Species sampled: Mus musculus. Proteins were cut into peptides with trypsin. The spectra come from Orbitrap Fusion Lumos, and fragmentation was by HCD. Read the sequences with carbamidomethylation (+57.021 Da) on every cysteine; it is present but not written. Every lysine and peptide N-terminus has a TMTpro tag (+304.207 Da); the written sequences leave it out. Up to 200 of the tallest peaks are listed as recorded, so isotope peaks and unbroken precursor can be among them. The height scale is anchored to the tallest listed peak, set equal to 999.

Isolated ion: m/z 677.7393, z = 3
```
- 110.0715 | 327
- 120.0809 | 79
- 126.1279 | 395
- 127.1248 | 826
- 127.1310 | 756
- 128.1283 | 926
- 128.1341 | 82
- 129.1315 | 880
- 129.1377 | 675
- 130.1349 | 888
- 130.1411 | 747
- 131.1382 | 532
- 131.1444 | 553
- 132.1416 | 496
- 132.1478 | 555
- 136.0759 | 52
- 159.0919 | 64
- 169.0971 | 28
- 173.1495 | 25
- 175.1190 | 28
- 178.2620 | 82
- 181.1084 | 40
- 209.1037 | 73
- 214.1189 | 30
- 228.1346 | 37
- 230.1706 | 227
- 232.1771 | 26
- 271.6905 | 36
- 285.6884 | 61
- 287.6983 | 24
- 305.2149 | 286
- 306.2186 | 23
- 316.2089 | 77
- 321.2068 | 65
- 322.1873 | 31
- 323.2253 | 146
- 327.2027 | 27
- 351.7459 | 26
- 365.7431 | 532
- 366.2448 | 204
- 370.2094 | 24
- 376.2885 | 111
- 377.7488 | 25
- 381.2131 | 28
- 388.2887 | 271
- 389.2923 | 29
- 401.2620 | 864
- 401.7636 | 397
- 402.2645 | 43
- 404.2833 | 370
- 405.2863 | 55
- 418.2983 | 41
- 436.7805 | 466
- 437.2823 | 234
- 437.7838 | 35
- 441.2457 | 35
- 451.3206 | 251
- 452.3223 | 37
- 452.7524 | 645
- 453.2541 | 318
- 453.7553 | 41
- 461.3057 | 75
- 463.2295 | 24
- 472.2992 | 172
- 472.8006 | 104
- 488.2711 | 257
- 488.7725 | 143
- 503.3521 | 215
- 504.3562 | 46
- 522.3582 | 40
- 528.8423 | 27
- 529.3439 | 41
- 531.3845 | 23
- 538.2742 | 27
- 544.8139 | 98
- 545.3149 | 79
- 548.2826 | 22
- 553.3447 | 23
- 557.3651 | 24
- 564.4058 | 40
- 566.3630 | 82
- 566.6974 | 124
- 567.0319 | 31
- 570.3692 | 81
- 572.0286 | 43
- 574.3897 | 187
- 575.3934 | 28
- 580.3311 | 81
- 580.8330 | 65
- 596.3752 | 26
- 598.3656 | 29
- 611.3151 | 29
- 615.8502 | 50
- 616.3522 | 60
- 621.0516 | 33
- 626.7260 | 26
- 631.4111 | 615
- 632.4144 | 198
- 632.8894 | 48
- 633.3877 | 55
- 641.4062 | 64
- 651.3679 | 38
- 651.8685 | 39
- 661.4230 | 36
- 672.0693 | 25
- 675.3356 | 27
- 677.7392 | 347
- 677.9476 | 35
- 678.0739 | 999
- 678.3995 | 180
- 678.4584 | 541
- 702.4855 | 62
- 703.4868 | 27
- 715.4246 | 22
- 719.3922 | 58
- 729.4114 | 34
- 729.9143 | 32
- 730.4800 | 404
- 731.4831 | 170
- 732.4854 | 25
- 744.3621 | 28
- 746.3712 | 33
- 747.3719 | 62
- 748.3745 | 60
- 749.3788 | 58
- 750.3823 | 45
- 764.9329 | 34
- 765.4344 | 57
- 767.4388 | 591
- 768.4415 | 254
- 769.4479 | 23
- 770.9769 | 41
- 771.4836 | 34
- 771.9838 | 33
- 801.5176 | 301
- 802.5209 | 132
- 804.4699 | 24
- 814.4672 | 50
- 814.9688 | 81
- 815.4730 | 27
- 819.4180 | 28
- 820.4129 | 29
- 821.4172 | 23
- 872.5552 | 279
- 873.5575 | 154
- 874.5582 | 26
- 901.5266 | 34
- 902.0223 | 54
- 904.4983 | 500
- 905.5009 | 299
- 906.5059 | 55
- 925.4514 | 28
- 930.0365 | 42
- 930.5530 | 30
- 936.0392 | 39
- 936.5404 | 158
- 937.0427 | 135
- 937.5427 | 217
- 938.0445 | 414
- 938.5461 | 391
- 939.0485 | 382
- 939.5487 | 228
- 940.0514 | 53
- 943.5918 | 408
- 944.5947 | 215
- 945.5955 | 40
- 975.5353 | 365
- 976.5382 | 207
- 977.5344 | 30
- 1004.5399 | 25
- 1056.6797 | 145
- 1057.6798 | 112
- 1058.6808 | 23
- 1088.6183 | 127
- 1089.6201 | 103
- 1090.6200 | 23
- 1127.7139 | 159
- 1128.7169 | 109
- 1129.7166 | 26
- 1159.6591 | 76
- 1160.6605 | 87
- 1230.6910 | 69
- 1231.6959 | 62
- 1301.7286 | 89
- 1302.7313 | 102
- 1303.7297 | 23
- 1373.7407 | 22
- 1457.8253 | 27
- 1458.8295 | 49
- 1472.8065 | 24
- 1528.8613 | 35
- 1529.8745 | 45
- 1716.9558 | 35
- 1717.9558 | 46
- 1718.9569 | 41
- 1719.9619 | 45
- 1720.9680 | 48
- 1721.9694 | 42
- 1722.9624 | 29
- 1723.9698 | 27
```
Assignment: VVAGVAATLGHKYH
Match confidence: moderate, 70%
Assigned peaks: 128.1283 is reporter; 130.1349 is reporter; 129.1315 is reporter; 127.1248 is reporter; 127.1310 is reporter; 130.1411 is reporter; 129.1377 is reporter; 631.4111 is b4; 132.1478 is reporter; 131.1444 is reporter; 131.1382 is reporter; 132.1416 is reporter; 730.4800 is b5; 126.1279 is reporter; 404.2833 is b1; 677.7392 is p^3; 110.0715 is immonium H; 801.5176 is b6; 305.2149 is cleaved tag; 872.5552 is b7; 503.3521 is b2; 632.4144 is b4 M+1; 574.3897 is b3; 731.4831 is b5 M+1; 873.5575 is b7 M+1; 802.5209 is b6 M+1; 376.2885 is a1; 1302.7313 is y9 M+1; 1301.7286 is y9; 1160.6605 is y7 M+1; 128.1341 is reporter; 580.3311 is y7^2; 814.9688 is y13^2 M+1; 1159.6591 is y7; 1230.6910 is y8; 580.8330 is y7^2 M+1; 1231.6959 is y8 M+1; 702.4855 is a5; 616.3522 is y8^2 M+1; 765.4344 is y12^2 M+1; 405.2863 is b1 M+1; 136.0759 is immonium Y; 615.8502 is y8^2; 814.4672 is y13^2; 504.3562 is b2 M+1; 1529.8745 is y12 M+1; 651.8685 is y9^2 M+1; 651.3679 is y9^2; 228.1346 is int(VAG); 1528.8613 is y12; 729.4114 is y11^2; 764.9329 is y12^2; 729.9143 is y11^2 M+1; 575.3934 is b3 M+1; 1457.8253 is y11; 327.2027 is int(VAGV); 703.4868 is a5 M+1; 815.4730 is y13^2 M+2; 874.5582 is b7 M+2; 732.4854 is b5 M+2; 672.0693 is p-NH3^3; 1303.7297 is y9 M+2; 306.2186 is cleaved tag M+1